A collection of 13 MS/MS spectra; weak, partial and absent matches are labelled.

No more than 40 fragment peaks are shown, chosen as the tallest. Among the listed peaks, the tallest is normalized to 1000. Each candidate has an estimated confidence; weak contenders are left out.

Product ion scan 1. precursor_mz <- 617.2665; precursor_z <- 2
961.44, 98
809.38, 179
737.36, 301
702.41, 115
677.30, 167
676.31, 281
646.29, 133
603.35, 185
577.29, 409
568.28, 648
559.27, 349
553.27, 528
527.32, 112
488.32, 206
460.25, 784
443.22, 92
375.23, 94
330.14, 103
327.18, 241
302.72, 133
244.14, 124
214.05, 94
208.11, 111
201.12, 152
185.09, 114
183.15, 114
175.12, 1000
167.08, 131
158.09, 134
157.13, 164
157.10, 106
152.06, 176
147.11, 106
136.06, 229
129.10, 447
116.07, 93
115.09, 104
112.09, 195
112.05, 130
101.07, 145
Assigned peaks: 175.12 -> y1 +R, 460.25 -> y4 +IGD, 809.38 -> y7 +FSD, 244.14 -> b2 +RS, 158.09 -> y1-NH3, 330.14 -> y3-NH3, 443.22 -> y4-NH3, 327.18 -> b3-H3PO4, 676.31 -> b6-H3PO4, 961.44 -> b9-H3PO4, 568.28 -> precursor-H3PO4^2, 112.09 -> imm. R-NH3
Leading candidate: RST[Phospho]FSDIGDR
Confidence in the match: 0.75
Competing matches: RS[Phospho]TFSDIGDR 0.10

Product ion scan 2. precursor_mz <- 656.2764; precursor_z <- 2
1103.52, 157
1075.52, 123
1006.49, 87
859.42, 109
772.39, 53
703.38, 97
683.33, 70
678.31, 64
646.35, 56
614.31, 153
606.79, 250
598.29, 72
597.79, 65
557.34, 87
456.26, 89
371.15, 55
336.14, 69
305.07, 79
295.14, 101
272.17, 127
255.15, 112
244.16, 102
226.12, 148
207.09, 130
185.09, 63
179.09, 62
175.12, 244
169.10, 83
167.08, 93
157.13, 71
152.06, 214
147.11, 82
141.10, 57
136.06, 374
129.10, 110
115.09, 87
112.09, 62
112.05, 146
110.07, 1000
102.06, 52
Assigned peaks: 175.12 -> y1 +R, 272.17 -> y2 +P, 456.26 -> y4 +PS, 772.39 -> y8, 859.42 -> y9 +S, 1006.49 -> y10 +F, 305.07 -> b2 +HS[Phospho], 255.15 -> y2-NH3, 1075.52 -> y11-H3PO4, 207.09 -> b2-H3PO4, 606.79 -> precursor-H3PO4^2, 167.08 -> int(PS-H2O), 185.09 -> int(PS), 110.07 -> imm. H, 112.09 -> imm. R-NH3
Leading candidate: HS[Phospho]FSGSATPSPR at M+1
Confidence in the match: 0.85
Competing matches: none of these 0.15

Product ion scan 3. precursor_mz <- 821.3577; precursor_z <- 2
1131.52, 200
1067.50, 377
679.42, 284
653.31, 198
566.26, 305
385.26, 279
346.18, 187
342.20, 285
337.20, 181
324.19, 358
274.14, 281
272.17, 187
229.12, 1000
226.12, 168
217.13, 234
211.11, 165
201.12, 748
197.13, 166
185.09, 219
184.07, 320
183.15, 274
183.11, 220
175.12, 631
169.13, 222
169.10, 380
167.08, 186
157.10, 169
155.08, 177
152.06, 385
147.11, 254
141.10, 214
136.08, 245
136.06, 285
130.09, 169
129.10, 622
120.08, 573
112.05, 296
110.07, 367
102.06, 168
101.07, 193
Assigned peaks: 175.12 -> y1 +R, 346.18 -> y3 +NG, 229.12 -> b2 +EV, 342.20 -> b3 +L, 653.31 -> y6-H3PO4, 1131.52 -> y10-H3PO4, 566.26 -> y10-H3PO4^2, 211.11 -> b2-H2O, 324.19 -> b3-H2O, 102.06 -> a1, 201.12 -> a2, 141.10 -> int(AP-CO), 169.10 -> int(AP), 110.07 -> imm. H, 120.08 -> imm. F
Leading candidate: EVLAPFSM[Oxidation]S[Phospho]HTNGR
Confidence in the match: 0.60
Competing matches: EVLAPFSM[Oxidation]SHT[Phospho]NGR 0.25; none of these 0.15

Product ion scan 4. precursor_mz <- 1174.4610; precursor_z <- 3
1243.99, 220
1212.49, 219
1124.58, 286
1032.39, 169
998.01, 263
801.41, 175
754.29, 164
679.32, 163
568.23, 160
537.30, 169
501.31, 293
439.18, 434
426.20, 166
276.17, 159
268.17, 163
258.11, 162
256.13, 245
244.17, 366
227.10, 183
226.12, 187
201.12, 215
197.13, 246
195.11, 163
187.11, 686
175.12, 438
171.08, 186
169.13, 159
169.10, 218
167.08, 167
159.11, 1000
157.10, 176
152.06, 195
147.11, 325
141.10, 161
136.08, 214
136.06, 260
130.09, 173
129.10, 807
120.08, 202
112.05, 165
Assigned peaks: 147.11 -> y1 +K, 537.30 -> y4 +DFK, 187.11 -> b2 +SV, 129.10 -> y1-H2O, 130.09 -> y1-NH3, 1243.99 -> y21-H3PO4^2, 169.10 -> b2-H2O, 256.13 -> b3-H2O, 159.11 -> a2, 439.18 -> int(PPED), 568.23 -> int(PPEDE), 120.08 -> imm. F, 136.08 -> imm. Y
Leading candidate: SVSSTSGMLSPPEDEGEYDDLS[Phospho]DDDM[Oxidation]EDFKK
Confidence in the match: 0.40
Competing matches: SVSSTSGMLS[Phospho]PPEDEGEYDDLSDDDM[Oxidation]EDFKK 0.05; SVSSTSGM[Oxidation]LS[Phospho]PPEDEGEYDDLSDDDMEDFKK 0.05; none of these 0.50

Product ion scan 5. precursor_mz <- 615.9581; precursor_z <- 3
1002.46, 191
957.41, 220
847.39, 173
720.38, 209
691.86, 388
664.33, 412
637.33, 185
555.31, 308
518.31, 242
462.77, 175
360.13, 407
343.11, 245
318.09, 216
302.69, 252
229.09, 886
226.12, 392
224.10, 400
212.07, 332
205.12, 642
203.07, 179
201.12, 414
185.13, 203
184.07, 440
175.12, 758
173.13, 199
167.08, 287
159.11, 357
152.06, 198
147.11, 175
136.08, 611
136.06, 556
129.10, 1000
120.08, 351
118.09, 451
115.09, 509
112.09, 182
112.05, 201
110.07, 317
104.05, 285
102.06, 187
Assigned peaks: 175.12 -> y1 +R, 462.77 -> y8^2, 555.31 -> y10^2 +NA, 691.86 -> y13^2 +SAD, 720.38 -> y14^2 +G, 115.09 -> a2, 112.09 -> imm. R-NH3
Leading candidate: AAS[Phospho]PGSADNAPSPSKRPR
Confidence in the match: 0.90
Competing matches: -

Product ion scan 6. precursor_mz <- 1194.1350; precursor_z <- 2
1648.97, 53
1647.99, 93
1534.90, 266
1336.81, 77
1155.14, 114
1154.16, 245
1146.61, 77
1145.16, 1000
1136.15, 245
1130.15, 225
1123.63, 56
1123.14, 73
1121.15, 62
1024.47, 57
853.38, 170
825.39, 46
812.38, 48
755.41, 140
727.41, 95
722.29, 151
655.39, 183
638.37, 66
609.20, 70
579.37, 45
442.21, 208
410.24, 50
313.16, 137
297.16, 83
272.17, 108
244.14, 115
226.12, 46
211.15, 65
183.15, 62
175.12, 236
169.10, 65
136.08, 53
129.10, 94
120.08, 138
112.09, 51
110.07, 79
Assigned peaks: 175.12 -> y1 +R, 655.39 -> y6, 1336.81 -> y13, 1534.90 -> y15 +PT, 1647.99 -> y16 +I, 244.14 -> b2 +RS, 853.38 -> b7, 638.37 -> y6-NH3, 313.16 -> b3-H3PO4, 442.21 -> b4-H3PO4, 609.20 -> b5-H2O, 722.29 -> b6-H2O, 755.41 -> b7-H3PO4, 825.39 -> a7, 1145.16 -> precursor-H3PO4^2, 169.10 -> int(PA), 183.15 -> int(IP-CO), 211.15 -> int(IP), 297.16 -> int(PAQ), 410.24 -> int(IPAQ), 112.09 -> imm. R-NH3
Leading candidate: RSS[Phospho]ESIIPTPVSAITIPAQIAR
Confidence in the match: 0.75
Competing matches: RS[Phospho]SESIIPTPVSAITIPAQIAR 0.10

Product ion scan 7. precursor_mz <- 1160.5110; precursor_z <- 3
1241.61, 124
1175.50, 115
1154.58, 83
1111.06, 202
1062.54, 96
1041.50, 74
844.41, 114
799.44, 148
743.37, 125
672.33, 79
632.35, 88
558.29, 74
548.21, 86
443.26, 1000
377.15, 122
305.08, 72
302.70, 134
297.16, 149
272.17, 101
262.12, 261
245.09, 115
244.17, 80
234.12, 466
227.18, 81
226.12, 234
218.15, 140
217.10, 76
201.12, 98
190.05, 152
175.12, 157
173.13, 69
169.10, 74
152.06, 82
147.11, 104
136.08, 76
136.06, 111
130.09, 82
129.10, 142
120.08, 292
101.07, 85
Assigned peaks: 147.11 -> y1 +K, 218.15 -> y2 +A, 443.26 -> y4 +PQ, 558.29 -> y5 +D, 672.33 -> y6 +N, 743.37 -> y7 +A, 844.41 -> y8 +T, 262.12 -> b2 +NF, 377.15 -> b3 +D, 548.21 -> b5 +NG, 129.10 -> y1-H2O, 130.09 -> y1-NH3, 201.12 -> y2-NH3, 1041.50 -> y10-H3PO4, 1154.58 -> y11-H3PO4, 1241.61 -> y12-H3PO4, 245.09 -> b2-NH3, 234.12 -> a2, 226.12 -> int(PQ), 297.16 -> int(PQA), 101.07 -> imm. Q, 120.08 -> imm. F
Leading candidate: NFDNGPSGSNEGHQNLSGQSISLS[Phospho]QTANDPQAK
Confidence in the match: 0.85
Competing matches: none of these 0.15

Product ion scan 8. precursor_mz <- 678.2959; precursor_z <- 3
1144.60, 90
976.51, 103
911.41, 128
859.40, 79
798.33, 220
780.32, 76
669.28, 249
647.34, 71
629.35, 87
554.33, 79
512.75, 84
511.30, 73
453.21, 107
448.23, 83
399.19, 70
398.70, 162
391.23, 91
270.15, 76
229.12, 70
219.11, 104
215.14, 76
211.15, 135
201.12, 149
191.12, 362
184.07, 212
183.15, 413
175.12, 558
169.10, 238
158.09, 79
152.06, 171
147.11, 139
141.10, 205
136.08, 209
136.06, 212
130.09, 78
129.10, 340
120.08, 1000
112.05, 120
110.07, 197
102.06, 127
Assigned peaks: 175.12 -> y1 +R, 453.21 -> y3 +YD, 669.28 -> y5 +SE, 798.33 -> y6 +E, 911.41 -> y7 +I, 219.11 -> b2 +AF, 158.09 -> y1-NH3, 780.32 -> y6-H2O, 398.70 -> b7-H3PO4^2, 448.23 -> b8-H3PO4^2, 512.75 -> b9-H3PO4^2, 191.12 -> a2, 201.12 -> int(VE-CO), 229.12 -> int(VE), 102.06 -> imm. E, 110.07 -> imm. H, 120.08 -> imm. F, 136.08 -> imm. Y
Leading candidate: AFNHRTS[Phospho]VEIESEYDR
Confidence in the match: 0.70
Competing matches: AFNHRT[Phospho]SVEIESEYDR 0.25

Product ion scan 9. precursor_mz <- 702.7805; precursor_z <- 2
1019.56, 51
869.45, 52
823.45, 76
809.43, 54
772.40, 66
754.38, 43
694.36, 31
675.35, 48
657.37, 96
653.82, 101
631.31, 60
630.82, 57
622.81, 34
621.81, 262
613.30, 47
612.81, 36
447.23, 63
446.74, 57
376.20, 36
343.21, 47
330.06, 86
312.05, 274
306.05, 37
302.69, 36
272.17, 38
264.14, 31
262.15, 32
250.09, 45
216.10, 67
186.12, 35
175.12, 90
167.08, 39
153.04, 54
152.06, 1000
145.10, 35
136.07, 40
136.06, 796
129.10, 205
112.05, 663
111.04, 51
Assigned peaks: 175.12 -> y1 +R, 262.15 -> y2 +S, 376.20 -> y3 +N, 447.23 -> y4 +A, 657.37 -> y6 +PL, 823.45 -> y8-H3PO4, 145.10 -> a2
Leading candidate: ATSGS[Phospho]PS[Phospho]PLANSR
Confidence in the match: 0.50
Competing matches: AT[Phospho]SGS[Phospho]PSPLANSR 0.15; AT[Phospho]SGSPS[Phospho]PLANSR 0.10; ATS[Phospho]GS[Phospho]PSPLANSR 0.10; none of these 0.15

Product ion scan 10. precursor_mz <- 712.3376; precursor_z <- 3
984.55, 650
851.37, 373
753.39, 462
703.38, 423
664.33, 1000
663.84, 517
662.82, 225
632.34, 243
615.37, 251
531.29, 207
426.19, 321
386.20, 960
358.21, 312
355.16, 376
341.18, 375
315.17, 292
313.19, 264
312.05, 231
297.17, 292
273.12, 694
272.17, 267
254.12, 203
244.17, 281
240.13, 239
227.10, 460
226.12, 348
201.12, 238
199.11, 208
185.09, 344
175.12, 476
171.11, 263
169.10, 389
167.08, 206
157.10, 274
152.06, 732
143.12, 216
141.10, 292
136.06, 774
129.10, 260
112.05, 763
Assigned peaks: 175.12 -> y1 +R, 662.82 -> y14^2, 227.10 -> b2 +EP, 355.16 -> b3 +Q, 199.11 -> a2
Leading candidate: EPQTNAGLGLSTMEAASGSASR
Confidence in the match: 0.45
Competing matches: none of these 0.55

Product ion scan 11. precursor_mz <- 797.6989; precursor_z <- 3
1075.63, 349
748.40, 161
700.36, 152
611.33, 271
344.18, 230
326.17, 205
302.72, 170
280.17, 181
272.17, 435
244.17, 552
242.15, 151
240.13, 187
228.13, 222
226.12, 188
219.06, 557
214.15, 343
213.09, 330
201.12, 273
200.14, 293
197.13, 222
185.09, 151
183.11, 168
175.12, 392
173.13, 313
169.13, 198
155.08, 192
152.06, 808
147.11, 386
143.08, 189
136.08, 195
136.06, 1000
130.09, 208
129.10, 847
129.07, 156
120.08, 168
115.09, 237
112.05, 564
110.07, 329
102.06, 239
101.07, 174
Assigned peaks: 147.11 -> y1 +K, 244.17 -> y2 +P, 1075.63 -> y10, 344.18 -> b3 +[Acetyl]-STI, 129.10 -> y1-H2O, 130.09 -> y1-NH3, 213.09 -> b2-H2O, 326.17 -> b3-H2O, 102.06 -> a1, 110.07 -> imm. H
Leading candidate: [Acetyl]-STIMASS[Phospho]PTHT[Phospho]PPPSTVPRPK
Confidence in the match: 0.25
Competing matches: [Acetyl]-STIMASSPT[Phospho]HT[Phospho]PPPSTVPRPK 0.10; [Acetyl]-STIMAS[Phospho]S[Phospho]PTHTPPPSTVPRPK 0.05; [Acetyl]-STIMAS[Phospho]SPTHT[Phospho]PPPSTVPRPK 0.05; none of these 0.55

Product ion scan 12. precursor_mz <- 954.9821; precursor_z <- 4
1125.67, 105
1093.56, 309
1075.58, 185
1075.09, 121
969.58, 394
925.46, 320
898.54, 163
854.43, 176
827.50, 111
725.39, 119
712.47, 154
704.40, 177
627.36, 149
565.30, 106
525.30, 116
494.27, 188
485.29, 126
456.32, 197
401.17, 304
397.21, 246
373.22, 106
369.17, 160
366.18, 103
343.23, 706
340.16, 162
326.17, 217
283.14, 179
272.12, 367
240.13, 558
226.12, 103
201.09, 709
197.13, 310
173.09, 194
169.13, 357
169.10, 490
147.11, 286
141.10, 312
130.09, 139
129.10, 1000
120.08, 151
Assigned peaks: 147.11 -> y1 +K, 343.23 -> y3 +PV, 456.32 -> y4 +L, 712.47 -> y6 +QK, 827.50 -> y7 +D, 898.54 -> y8 +A, 969.58 -> y9 +A, 485.29 -> y9^2, 1125.67 -> y11 +GV, 704.40 -> y14^2 +PAN, 201.09 -> b2 +AE, 272.12 -> b3 +A, 401.17 -> b4 +E, 725.39 -> b7 +KPV, 854.43 -> b8 +E, 925.46 -> b9 +A, 1093.56 -> b11 +PA, 129.10 -> y1-H2O, 130.09 -> y1-NH3, 173.09 -> a2, 141.10 -> int(AP-CO), 169.10 -> int(AP), 169.13 -> int(PV-CO), 197.13 -> int(PV), 226.12 -> int(PGA), 240.13 -> int(APA), 283.14 -> int(PAN), 326.17 -> int(PVE), 340.16 -> int(PANG), 397.21 -> int(PVEA), 565.30 -> int(PVEAPA)
Leading candidate: AEAEKPVEAPAPAAEEEVKS[Phospho]PGAAPANGVAADQKLPVK
Confidence in the match: 0.90
Competing matches: -

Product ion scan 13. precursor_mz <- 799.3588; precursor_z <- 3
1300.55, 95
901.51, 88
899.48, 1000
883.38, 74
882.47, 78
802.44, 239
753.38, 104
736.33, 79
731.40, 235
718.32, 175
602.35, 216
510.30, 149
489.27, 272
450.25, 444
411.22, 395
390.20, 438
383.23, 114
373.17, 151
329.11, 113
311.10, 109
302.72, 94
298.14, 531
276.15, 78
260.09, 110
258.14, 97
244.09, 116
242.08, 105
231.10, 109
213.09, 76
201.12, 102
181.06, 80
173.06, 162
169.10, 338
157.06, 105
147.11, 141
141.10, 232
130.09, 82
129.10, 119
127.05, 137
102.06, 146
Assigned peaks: 147.11 -> y1 +K, 276.15 -> y2 +E, 390.20 -> y3 +N, 489.27 -> y4 +V, 602.35 -> y5 +L, 731.40 -> y6 +E, 802.44 -> y7 +A, 899.48 -> y8 +P, 450.25 -> y8^2, 173.06 -> b2 +GD, 260.09 -> b3 +S, 718.32 -> b8, 129.10 -> y1-H2O, 130.09 -> y1-NH3, 258.14 -> y2-H2O, 373.17 -> y3-NH3, 882.47 -> y8-NH3, 242.08 -> b3-H2O, 329.11 -> b4-H2O, 1300.55 -> b14-H3PO4, 141.10 -> int(PA-CO), 169.10 -> int(PA), 213.09 -> int(PD), 231.10 -> int(TE), 244.09 -> int(NE), 298.14 -> int(PAE), 411.22 -> int(PAEL), 510.30 -> int(PAELV), 102.06 -> imm. E
Leading candidate: GDSSAGSRPDS[Phospho]ATEVPAELVNEK
Confidence in the match: 0.60
Competing matches: GDSSAGSRPDSAT[Phospho]EVPAELVNEK 0.30

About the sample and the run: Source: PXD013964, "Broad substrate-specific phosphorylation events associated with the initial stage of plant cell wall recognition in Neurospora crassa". The sample derives from Neurospora crassa. Peptides were produced with trypsin as the protease. Analysis was carried out on Q Exactive.